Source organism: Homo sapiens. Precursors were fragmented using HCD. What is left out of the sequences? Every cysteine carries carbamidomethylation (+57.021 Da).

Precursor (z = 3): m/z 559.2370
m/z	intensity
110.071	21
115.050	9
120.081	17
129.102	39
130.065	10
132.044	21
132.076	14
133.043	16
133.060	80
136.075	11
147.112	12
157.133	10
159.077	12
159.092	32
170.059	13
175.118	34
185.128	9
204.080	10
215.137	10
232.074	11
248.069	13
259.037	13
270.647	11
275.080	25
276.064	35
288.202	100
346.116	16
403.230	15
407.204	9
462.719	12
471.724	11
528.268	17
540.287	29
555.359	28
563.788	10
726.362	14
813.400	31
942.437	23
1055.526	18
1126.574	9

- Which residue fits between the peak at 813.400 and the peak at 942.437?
  The gap equals 129.037 and corresponds to glutamate (E), which has a residue mass of 129.043.

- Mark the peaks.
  {"175.118": "y1", "288.202": "y2", "403.230": "y3", "540.287": "y4", "270.647": "y4^2", "726.362": "y5", "813.400": "y6", "407.204": "y6^2", "942.437": "y7", "471.724": "y7^2", "1055.526": "y8", "528.268": "y8^2", "1126.574": "y9", "563.788": "y9^2", "276.064": "b2", "462.719": "y7-H2O^2", "248.069": "a2", "157.133": "int(AL-CO)", "185.128": "int(AL)", "204.080": "int(CA-CO)", "232.074": "int(CA)", "275.080": "int(CN)", "346.116": "int(NCA)", "110.071": "immonium H", "133.043": "immonium C(cam)", "159.092": "immonium W"}

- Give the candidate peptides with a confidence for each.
  1) DCNCALESWHDIR, probability 99%